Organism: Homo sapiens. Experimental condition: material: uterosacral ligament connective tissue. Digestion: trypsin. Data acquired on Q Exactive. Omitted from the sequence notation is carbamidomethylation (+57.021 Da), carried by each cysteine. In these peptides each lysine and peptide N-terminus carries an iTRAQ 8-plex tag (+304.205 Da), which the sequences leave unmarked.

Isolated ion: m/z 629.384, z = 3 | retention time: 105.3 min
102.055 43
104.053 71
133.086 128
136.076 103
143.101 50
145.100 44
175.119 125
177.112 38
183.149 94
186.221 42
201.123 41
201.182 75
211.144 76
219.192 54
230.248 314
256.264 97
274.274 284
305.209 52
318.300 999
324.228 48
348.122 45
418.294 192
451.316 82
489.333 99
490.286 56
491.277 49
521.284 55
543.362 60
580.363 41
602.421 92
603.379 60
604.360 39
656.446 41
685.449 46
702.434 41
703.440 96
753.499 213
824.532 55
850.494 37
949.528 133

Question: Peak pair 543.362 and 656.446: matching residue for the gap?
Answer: Measured gap 113.084 versus residue mass 113.084: a match to leucine or isoleucine (L/I).

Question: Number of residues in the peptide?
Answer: Its length is 15 residues.

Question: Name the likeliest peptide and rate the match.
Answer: LALTMDLAPLLLAAR
Reliability: almost certain, 99%

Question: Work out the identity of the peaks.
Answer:
y(1)	175.119
y(5)	543.362
y(6)	656.446
y(7)	753.499
y(8)	824.532
b(1)	418.294
b(2)	489.333
b(3)	602.421
b(6)	949.528
b(4)-H2O	685.449
internal PLL	324.228
internal TMD	348.122
imm(M)	104.053